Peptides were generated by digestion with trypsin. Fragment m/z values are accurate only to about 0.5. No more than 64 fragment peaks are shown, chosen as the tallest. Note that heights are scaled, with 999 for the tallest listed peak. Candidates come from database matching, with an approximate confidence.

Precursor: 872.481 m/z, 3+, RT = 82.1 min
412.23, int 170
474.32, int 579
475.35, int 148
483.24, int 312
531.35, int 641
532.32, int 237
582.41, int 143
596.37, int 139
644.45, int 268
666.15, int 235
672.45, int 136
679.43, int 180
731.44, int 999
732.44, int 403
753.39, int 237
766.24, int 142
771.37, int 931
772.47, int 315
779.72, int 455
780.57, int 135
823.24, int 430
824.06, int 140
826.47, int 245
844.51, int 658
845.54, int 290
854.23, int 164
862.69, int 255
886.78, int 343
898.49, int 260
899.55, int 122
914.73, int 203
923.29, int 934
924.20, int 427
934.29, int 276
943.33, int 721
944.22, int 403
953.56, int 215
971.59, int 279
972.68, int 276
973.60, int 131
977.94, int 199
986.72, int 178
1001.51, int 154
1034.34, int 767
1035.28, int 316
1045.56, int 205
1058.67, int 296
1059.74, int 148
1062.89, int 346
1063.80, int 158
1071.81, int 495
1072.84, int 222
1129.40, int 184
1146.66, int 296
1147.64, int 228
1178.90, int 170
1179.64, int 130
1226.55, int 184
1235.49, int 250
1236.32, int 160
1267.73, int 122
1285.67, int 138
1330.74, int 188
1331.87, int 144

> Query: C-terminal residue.
The residue is lysine (K).

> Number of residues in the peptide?
It contains 25 residues.

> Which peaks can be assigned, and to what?
474.32	y4
531.35	y5
644.45	y6
731.44	y7
844.51	y8
1058.67	y10
1330.74	y13
666.15	y13²⁺
766.24	y15²⁺
823.24	y16²⁺
923.29	y18²⁺
672.45	b6
771.37	b7
971.59	b9
1285.67	b12
779.72	b15²⁺
886.78	b17²⁺
943.33	b18²⁺
986.72	b19²⁺
1071.81	b21²⁺
1129.40	b22²⁺
1178.90	b23²⁺
1235.49	b24²⁺
826.47	y8-H2O
412.23	b4-H2O
753.39	b7-H2O
953.56	b9-H2O
1267.73	b12-H2O
1034.34	b20-H2O²⁺
475.35	y4 13C
532.32	y5 13C
732.44	y7 13C
772.47	b7 13C
845.54	y8 13C
1059.74	y10 13C
1331.87	y13 13C

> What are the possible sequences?
TTVQELVSLNSISNADVISIGDVLK
P(correct): 0.99

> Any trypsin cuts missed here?
It has none.

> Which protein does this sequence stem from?
Aggregation promoting factor (cwlS, A0A0H1MGJ8, Streptococcus agalactiae), residues 53 to 77 (not unique: other genes encoding it, 1).

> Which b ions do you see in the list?
b6, b7, b9, b12, b15, b17, b18, b19, b21, b22, b23 and b24.